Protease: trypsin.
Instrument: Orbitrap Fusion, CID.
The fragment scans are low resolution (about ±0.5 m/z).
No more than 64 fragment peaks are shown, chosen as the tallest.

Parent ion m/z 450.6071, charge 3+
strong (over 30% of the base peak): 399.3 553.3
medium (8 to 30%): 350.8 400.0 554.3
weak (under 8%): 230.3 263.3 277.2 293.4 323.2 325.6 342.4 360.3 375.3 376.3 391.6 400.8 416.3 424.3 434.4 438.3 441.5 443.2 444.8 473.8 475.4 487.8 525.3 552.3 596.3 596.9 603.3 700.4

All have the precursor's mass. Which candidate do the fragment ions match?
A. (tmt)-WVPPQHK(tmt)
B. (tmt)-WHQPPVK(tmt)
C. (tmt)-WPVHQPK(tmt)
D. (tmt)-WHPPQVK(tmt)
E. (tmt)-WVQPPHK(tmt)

D ((tmt)-WHPPQVK(tmt)). Totals of matched b and y ions: 3 for A, 8 for B, 5 for C, 12 for D and 3 for E.

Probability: 0.99
Peak assignments: 376.3 [y1] | 475.4 [y2] | 603.3 [y3] | 700.4 [y4] | 350.8 [y4^2+] | 399.3 [y5^2+] | 416.3 [b1] | 553.3 [b2] | 438.3 [b5^2+] | 525.3 [a2] | 444.8 [p-H2O^3+] | 554.3 [b2 13C]